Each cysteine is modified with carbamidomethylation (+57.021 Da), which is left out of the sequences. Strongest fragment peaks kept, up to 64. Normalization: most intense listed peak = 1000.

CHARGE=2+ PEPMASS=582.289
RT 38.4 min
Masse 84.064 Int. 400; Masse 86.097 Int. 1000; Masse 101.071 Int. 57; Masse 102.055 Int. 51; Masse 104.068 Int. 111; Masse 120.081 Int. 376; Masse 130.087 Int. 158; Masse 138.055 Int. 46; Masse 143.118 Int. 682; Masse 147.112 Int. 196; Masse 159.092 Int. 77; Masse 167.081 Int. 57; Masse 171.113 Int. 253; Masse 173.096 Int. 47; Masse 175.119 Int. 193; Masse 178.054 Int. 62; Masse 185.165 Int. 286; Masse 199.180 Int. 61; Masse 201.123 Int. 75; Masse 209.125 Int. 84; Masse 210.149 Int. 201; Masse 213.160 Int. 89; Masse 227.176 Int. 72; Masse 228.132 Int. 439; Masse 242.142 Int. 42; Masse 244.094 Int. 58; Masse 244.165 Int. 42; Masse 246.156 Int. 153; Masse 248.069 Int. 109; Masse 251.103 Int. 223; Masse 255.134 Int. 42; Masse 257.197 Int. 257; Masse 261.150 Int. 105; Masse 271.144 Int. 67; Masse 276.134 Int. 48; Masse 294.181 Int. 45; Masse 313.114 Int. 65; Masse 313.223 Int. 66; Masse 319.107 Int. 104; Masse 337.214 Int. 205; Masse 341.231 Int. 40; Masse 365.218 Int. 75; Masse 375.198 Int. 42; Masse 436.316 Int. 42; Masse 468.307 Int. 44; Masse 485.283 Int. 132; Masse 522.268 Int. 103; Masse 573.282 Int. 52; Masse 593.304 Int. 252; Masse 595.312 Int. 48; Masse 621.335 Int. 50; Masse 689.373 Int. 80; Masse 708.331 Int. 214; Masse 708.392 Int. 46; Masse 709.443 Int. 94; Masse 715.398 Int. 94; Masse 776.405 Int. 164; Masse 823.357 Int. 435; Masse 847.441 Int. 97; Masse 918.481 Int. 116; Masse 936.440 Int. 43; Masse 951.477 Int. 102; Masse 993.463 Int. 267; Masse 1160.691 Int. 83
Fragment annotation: 86.097 [imm(L/I)]; 143.118 [a(2)]; 228.132 [b(3)]; 823.357 [y(7)]; 120.081 [imm(F)]; 993.463 [y(9)]; 171.113 [b(2)]; 593.304 [y(5)]; 708.331 [y(6)]; 175.119 [y(1)]; 246.156 [y(2)]; 522.268 [y(4)]; 573.282 [p-H2O^2]; 102.055 [imm(E)]; 936.440 [y(8)]; 375.198 [y(3)]
Proposed sequence: GLGLDDAFEAR (99%)
Share of listed intensity explained: 48%
Backbone bonds with an ion: 9 of 10
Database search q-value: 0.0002
Order not shown by the fragments: G1-L2

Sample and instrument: Recorded for this sample: organism: Physcomitrella patens. Proteolysis was carried out with trypsin. Data acquired on Q Exactive.